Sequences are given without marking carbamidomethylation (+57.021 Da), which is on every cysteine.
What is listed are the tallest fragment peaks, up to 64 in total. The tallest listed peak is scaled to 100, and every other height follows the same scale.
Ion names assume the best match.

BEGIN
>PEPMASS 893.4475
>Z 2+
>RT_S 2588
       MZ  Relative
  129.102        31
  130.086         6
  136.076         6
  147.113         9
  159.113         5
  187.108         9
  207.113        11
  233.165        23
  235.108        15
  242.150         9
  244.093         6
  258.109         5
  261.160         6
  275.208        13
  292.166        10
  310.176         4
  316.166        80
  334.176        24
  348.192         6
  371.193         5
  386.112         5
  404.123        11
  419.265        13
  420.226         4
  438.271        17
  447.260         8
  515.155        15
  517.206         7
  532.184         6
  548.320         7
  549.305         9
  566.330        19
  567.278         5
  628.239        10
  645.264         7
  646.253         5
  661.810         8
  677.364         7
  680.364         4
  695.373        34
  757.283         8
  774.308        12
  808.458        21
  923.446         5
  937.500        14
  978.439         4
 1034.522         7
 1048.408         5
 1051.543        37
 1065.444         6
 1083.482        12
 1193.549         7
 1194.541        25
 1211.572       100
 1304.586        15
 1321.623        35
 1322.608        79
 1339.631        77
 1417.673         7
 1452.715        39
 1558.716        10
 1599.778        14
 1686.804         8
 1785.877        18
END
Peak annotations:
147.113,y1 +K
275.208,y2 +K
438.271,y3 +Y
566.330,y4 +Q
695.373,y5 +E
808.458,y6 +I
937.500,y7 +E
1051.543,y8 +N
1211.572,y9 +C
1339.631,y10 +Q
1452.715,y11 +I
1599.778,y12 +F
1686.804,y13 +S
187.108,b2 +VS
334.176,b3 +F
447.260,b4 +I
978.439,b8
129.102,y1-H2O
130.086,y1-NH3
548.320,y4-H2O
549.305,y4-NH3
677.364,y5-H2O
1034.522,y8-NH3
1194.541,y9-NH3
1321.623,y10-H2O
1322.608,y10-NH3
661.810,y10-NH3(2+)
316.166,b3-H2O
159.113,a2
419.265,a4
1785.877,precursor
207.113,SF-CO internal
233.165,FI-CO internal
235.108,SF internal
242.150,IQ internal
244.093,NE internal
258.109,EQ internal
261.160,FI internal
292.166,YK internal
348.192,SFI internal
371.193,IEQ internal
386.112,CNE-H2O internal
404.123,CNE internal
420.226,QYK internal
517.206,CNEI internal
532.184,QCNE internal
136.076,imm(Y)
Best hit: VSFIQCNEIEQYKK - firm, 99%
Chemical formula: C79H124N20O25S | Monoisotopic mass: 1784.8767 Da | Share of listed intensity explained: 87% | Cleavages seen: 13 of 13 | Protein: Pyridine nucleotide-disulfide oxidoreductase (FUT82_17000, A0A0B7GSM5) | Position in protein: 446-459 | Precursor neutral mass: 1784.880 Da | Residues the ladder does not order: none

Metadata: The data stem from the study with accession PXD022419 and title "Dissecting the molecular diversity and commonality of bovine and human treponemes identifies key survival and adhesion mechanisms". Sample details: organism: Treponema phagedenis; material: cell pellet. Protease used: trypsin. Acquisition was done on Q Exactive.